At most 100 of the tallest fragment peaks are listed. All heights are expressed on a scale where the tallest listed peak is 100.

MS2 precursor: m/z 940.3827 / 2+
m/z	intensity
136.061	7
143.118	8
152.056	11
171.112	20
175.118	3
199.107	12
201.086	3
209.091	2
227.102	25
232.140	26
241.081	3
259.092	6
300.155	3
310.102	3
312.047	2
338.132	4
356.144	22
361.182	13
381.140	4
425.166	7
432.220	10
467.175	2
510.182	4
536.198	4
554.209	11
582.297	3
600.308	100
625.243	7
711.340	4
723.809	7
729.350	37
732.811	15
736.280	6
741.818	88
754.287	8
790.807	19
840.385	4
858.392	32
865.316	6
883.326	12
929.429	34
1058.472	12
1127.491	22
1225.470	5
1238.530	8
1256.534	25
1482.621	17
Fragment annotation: y1 +R (175.118), y2 +G (232.140), y3 +E (361.182), y4 +A (432.220), y6 +PA (600.308), y7 +E (729.350), y8 +E (858.392), y9 +A (929.429), y10 +E (1058.472), y11 +S(+79.97) (1225.470), y14++ +PEE (790.807), b2 +VA (171.112), b3 +E (300.155), y6-H2O (582.297), y7-H2O (711.340), y8-H2O (840.385), y11-H3PO4 (1127.491), y12-H3PO4 (1256.534), y14-H3PO4 (1482.621), y14-H3PO4++ (741.818), a2 (143.118), internal-EP-CO (199.107), internal-AE (201.086), internal-EP-H2O (209.091), internal-EP (227.102), internal-EE-H2O (241.081), internal-EE (259.092), internal-EPE-H2O (338.132), internal-EPE (356.144)
Suggested sequence: VAEPEES(+79.97)EAEEPAAEGR - very strong, 99%
Modifications: phosphorylation on S7 | Elemental formula: C73H115N20O36P | Calculated mass: 1878.7520 Da | Explained intensity: 82% | Bond coverage: 12 of 16 | Protein match: Matrix-remodeling-associated protein 7 (Mxra7, Q9CZH7) | Position in protein: 73-89 | Organism: Mus musculus | Order taken from the database: V1-A2, P4-E6, P12-A13

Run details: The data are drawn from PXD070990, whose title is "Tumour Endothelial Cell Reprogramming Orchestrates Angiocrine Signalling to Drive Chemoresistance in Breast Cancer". The origin of the sample is Mus musculus. The protease here was trypsin. Mass spectrometer: Q Exactive.